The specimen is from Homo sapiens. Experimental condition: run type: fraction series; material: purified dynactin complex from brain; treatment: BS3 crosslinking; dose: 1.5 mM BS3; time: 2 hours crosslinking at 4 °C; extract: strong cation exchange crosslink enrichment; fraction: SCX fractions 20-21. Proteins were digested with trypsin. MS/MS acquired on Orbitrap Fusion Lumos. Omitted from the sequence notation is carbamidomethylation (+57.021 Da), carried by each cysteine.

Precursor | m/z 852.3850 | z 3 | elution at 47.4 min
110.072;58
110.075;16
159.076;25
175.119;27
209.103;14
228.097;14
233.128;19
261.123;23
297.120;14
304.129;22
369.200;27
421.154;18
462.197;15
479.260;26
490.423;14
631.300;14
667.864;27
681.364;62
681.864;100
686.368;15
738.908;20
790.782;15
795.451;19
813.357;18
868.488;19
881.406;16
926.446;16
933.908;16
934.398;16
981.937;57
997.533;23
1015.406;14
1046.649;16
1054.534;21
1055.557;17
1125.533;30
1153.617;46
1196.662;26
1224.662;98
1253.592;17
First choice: AASSFIPYCSM(ox)AQAQLCFHGHR, 0.90
Modifications: oxidation on M11
Chemical formula: C110H163N33O32S3
Calculated mass: 2554.1304 Da
Error: +1.1 ppm
Annotated peaks: y1 +R = 175.119, y3 +GH = 369.200, y6 +CFH = 813.357, y7 +L = 926.446, y9 +AQ = 1125.533, y10 +Q = 1253.592, imm H = 110.072